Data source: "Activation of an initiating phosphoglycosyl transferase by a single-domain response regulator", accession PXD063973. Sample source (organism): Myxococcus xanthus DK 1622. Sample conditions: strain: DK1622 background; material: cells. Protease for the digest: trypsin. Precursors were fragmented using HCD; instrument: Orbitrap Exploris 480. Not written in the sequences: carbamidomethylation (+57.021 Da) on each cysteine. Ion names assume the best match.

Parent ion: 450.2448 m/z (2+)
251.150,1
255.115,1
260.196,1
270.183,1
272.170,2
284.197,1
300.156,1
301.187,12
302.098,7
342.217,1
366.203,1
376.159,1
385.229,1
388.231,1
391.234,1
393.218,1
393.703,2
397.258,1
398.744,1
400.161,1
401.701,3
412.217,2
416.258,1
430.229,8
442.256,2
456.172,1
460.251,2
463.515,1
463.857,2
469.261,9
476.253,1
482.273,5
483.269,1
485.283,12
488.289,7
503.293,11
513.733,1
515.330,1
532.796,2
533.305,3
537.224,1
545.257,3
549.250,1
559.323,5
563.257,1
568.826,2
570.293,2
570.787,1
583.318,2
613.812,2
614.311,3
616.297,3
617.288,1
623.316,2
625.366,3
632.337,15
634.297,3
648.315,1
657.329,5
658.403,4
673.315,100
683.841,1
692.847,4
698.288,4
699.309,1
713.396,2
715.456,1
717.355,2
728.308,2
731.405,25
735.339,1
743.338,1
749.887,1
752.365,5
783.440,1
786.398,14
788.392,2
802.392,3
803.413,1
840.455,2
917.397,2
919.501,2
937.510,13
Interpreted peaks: y3 at 301.19, y4 at 430.23, y5 at 545.26, y6 at 616.30, y7 at 673.32, y8 at 786.40, y8++ at 393.70, b3 at 284.20, y4-H2O at 412.22, internal DEG at 302.10
Possible identities:
1. LIGADEGPK: almost certain, 99%
Calculated monoisotopic mass: 898.4760 Da | Bonds covered: 6 of 8 | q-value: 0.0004 | From protein: DNA primase (dnaG, P50070) | Position in protein: 218-226 | Taxon: Myxococcus xanthus | Neutral mass: 898.475 Da | Residues whose order the peaks leave open: G7-K9